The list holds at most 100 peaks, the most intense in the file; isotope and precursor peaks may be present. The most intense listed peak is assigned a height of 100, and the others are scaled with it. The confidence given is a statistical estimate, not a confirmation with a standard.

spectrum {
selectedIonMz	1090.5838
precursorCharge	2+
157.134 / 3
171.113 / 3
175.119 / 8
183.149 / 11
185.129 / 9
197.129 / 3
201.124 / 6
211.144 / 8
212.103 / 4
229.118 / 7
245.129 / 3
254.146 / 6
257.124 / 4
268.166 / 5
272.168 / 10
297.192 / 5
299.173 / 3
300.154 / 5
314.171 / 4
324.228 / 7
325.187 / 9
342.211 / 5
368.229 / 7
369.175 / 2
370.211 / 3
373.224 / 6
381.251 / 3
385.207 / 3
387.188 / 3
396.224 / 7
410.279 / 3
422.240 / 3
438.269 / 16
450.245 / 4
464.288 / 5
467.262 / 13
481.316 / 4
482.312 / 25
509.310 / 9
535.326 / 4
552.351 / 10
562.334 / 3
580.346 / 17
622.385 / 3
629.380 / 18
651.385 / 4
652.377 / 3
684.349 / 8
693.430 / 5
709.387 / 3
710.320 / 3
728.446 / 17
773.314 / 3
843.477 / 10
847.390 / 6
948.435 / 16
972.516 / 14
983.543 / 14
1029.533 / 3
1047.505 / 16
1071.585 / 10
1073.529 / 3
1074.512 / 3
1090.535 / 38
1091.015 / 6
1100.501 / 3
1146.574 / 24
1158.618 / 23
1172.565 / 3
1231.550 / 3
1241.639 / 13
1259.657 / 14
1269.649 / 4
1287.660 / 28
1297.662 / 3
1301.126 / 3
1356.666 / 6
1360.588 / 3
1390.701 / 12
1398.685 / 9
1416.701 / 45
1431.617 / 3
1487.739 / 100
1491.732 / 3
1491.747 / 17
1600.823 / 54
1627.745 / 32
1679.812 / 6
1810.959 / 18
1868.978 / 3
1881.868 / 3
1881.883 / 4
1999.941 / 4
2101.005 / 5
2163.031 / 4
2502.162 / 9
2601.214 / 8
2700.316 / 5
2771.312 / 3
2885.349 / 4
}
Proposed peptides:
#1 IAAGGPILAEESVEDVFPLPR (99%)
Matched intensity: 55%
Backbone bonds with an ion: 15 of 20
Organism: Streptomyces rimosus
Order not shown by the fragments: I1-A2, A3-G5, P18-P20
Fragment annotation:
y1	175.119
y4	482.312
y5	629.380
y6	728.446
y7	843.477
y8	972.516
y9	1071.585
y10	1158.618
y11	1287.660
y12	1416.701
y13	1487.739
y14	1600.823
y16	1810.959
b2	185.129
b5	370.211
b6	467.262
b7	580.346
b8	693.430
y3-17	368.229
y11-18	1269.649
y12-18	1398.685
b7-18	562.334
a2	157.134
a5	342.211
a7	552.351
internal PI-28	183.149
internal VE-28	201.124
internal PI	211.144
internal GGP	212.103
internal VE	229.118
internal FP	245.129
internal AAGG	257.124
internal GPI	268.166
internal LAE	314.171
internal PIL	324.228
internal GGPI	325.187
internal GPIL	381.251

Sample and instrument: Taxon: Streptomyces rimosus subsp. rimosus. Sample details: material: cells. Enzyme: trypsin. These spectra were measured on Q Exactive HF. Note that fragments of known charge are reported as if singly charged.